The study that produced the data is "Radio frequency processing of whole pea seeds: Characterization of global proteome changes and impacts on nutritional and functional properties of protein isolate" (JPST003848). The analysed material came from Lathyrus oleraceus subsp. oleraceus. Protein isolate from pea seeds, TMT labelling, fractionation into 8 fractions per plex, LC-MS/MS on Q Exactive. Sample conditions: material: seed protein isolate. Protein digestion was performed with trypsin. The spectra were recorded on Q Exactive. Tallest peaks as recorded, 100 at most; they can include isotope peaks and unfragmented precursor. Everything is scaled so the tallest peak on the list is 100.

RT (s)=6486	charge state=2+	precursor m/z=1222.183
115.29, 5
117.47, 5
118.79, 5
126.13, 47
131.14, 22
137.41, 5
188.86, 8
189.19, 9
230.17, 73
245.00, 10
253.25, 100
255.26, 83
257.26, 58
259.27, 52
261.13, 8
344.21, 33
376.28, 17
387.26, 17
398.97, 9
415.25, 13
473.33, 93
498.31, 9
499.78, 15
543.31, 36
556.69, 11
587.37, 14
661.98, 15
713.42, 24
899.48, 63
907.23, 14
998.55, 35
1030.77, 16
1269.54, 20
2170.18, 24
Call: (+229.16)-NAQGLADVLTEMLSALNPK(+229.16) (confidence 0.99)
Mods: a TMT 6/10/11-plex tag on the N-terminus and a TMT 6/10/11-plex tag on K19; Chemical formula: C101[13C]8H185N25[15N]2O33S; Calculated mass: 2442.3558 Da; Share of listed intensity explained: 50%; Bond coverage: 9 of 18; Measured neutral mass: 2442.351 Da; Order taken from the database: G4-L5, A6-D7, L9-L16
Matched peaks:
- y(2), 473.33
- tag ion, 230.17
- b(7), 899.48
- reporter, 126.13
- b(3), 543.31
- b(8), 998.55
- b(1), 344.21
- b(5), 713.42
- reporter, 131.14
- a(2), 387.26
- y(1), 376.28
- y(3), 587.37
- b(2), 415.25